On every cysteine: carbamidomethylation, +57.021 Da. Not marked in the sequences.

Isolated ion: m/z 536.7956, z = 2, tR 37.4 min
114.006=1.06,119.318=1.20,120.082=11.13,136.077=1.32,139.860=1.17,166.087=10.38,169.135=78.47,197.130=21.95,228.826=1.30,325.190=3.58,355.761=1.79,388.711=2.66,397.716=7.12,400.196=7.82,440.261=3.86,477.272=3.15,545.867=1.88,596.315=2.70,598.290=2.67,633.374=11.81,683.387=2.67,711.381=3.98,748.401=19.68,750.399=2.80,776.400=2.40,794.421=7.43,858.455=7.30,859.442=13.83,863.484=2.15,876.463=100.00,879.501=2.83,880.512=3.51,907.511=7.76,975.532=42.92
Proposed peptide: PVQDRPTLF
ID confidence: 0.99
Precursor error: +5.0 ppm
Bond coverage: 7 of 8
Residues the ladder does not order: P6-T7
What each peak is:
114.006=1.06 ?,119.318=1.20 ?,120.082=11.13 imm. F,136.077=1.32 ?,139.860=1.17 ?,166.087=10.38 y1,169.135=78.47 a2,197.130=21.95 b2,228.826=1.30 ?,325.190=3.58 b3,355.761=1.79 ?,388.711=2.66 b7-H2O++,397.716=7.12 b7++,400.196=7.82 internal QDR,440.261=3.86 ?,477.272=3.15 y4,545.867=1.88 ?,596.315=2.70 b5,598.290=2.67 ?,633.374=11.81 y5,683.387=2.67 ?,711.381=3.98 ?,748.401=19.68 y6,750.399=2.80 ?,776.400=2.40 b7-H2O,794.421=7.43 b7,858.455=7.30 y7-H2O,859.442=13.83 y7-NH3,863.484=2.15 ?,876.463=100.00 y7,879.501=2.83 ?,880.512=3.51 ?,907.511=7.76 b8,975.532=42.92 y8

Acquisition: In terms of species, the sample is from Homo sapiens. Fragmentation was done with HCD.